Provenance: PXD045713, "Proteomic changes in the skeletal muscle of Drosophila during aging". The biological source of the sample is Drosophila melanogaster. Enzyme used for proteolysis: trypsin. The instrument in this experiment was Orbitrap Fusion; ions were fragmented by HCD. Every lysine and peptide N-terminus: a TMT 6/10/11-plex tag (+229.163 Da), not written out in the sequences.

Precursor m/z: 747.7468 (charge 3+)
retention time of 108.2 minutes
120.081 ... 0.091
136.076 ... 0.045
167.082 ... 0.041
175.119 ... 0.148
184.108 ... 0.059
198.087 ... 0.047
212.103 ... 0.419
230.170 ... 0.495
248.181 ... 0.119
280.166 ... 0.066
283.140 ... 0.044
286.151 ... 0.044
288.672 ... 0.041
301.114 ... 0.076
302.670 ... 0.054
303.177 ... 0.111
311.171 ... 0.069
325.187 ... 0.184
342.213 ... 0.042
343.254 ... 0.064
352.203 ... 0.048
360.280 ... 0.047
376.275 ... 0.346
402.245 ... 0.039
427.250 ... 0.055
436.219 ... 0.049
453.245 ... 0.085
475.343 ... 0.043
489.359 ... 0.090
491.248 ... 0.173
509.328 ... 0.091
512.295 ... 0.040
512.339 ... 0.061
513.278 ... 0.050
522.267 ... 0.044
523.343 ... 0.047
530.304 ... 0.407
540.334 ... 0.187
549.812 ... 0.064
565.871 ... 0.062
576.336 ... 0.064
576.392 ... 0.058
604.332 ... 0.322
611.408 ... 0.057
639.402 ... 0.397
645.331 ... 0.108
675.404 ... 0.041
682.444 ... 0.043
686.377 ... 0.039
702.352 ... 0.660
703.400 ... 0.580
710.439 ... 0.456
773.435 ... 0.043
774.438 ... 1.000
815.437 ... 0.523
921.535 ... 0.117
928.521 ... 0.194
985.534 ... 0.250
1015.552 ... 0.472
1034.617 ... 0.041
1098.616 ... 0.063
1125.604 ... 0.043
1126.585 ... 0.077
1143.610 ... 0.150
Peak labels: 175.12 -> y1 +R; 303.18 -> y3 +GA; 402.25 -> y4 +V; 530.30 -> y5 +Q; 645.33 -> y6 +D; 702.35 -> y7 +G; 815.44 -> y8 +I; 928.52 -> y9 +L; 1015.55 -> y10 +S; 1143.61 -> y11 +Q; 491.25 -> b2 +M(ox)N; 604.33 -> b3 +L; 703.40 -> b4 +V; 774.44 -> b5 +A; 985.53 -> b7 +PN; 1098.62 -> b8 +L; 286.15 -> y3-NH3; 513.28 -> y5-NH3; 1125.60 -> y11-H2O; 1126.59 -> y11-NH3; 427.25 -> b2-CH4SO; 540.33 -> b3-CH4SO; 639.40 -> b4-CH4SO; 686.38 -> b4-NH3; 710.44 -> b5-CH4SO; 921.54 -> b7-CH4SO; 1034.62 -> b8-CH4SO; 576.34 -> a3; 675.40 -> a4; 184.11 -> int PN-CO; 212.10 -> int PN; 283.14 -> int APN; 301.11 -> int GDQ; 325.19 -> int PNL; 453.25 -> int PNLQ; 230.17 -> tag ion
Putative peptide: M(ox)NLVAPNLQSLIGDQVGAR (confidence 99%)
Modified residues: oxidation on M1 | Chemical formula: C93[13C]4H166N27[15N]O30S | Error: +1.6 ppm | Matched intensity: 81% | Bond coverage: 15 of 18 | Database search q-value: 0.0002 | Taxon: Drosophila melanogaster